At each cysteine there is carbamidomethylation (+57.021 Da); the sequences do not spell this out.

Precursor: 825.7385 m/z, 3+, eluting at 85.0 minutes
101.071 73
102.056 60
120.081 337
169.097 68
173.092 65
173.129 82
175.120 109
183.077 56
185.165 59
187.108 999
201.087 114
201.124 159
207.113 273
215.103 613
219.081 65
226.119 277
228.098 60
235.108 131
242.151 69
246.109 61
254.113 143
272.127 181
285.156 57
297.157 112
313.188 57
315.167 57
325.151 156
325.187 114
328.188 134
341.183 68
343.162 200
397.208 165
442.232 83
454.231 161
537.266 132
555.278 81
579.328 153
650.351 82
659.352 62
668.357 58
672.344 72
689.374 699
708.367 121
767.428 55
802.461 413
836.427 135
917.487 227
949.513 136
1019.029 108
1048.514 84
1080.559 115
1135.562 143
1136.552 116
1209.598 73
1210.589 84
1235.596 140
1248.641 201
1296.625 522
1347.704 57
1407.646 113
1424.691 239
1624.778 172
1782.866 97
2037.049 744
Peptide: DVLSFMSASLQSEMLQEFREK
Match probability: 99%
PTMs: none | Formula: C107H171N27O36S2 | Precursor mass error: +4.7 ppm | Backbone bonds with an ion: 11 of 20 | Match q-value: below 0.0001 | Protein match: CheR methyltransferase, SAM binding domain protein (cheR, A0A0B7GXL6) | Protein positions: 392-412 | Order taken from the database: D1-V2, S4-M6, S7-L10, F18-K21
Fragment ions:
101.071 73 imm Q
102.056 60 imm E
120.081 337 imm F
169.097 68 unknown
173.092 65 unknown
173.129 82 unknown
175.120 109 unknown
183.077 56 unknown
185.165 59 unknown
187.108 999 a2
201.087 114 unknown
201.124 159 unknown
207.113 273 unknown
215.103 613 b2
219.081 65 unknown
226.119 277 unknown
228.098 60 int(SAS-H2O)
235.108 131 unknown
242.151 69 unknown
246.109 61 int(SAS)
254.113 143 unknown
272.127 181 unknown
285.156 57 unknown
297.157 112 unknown
313.188 57 unknown
315.167 57 unknown
325.151 156 unknown
325.187 114 unknown
328.188 134 b3
341.183 68 unknown
343.162 200 unknown
397.208 165 b4-H2O
442.232 83 unknown
454.231 161 unknown
537.266 132 unknown
555.278 81 unknown
579.328 153 y4
650.351 82 unknown
659.352 62 unknown
668.357 58 unknown
672.344 72 unknown
689.374 699 unknown
708.367 121 y5
767.428 55 unknown
802.461 413 unknown
836.427 135 y6
917.487 227 unknown
949.513 136 y7
1019.029 108 unknown
1048.514 84 unknown
1080.559 115 y8
1135.562 143 unknown
1136.552 116 unknown
1209.598 73 y9
1210.589 84 unknown
1235.596 140 unknown
1248.641 201 unknown
1296.625 522 y10
1347.704 57 unknown
1407.646 113 y11-NH3
1424.691 239 y11
1624.778 172 unknown
1782.866 97 y15
2037.049 744 unknown

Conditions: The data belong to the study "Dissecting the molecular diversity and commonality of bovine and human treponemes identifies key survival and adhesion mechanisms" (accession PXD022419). Experimental condition: material: cell pellet. Peptides were generated by digestion with trypsin. Instrument used: Q Exactive.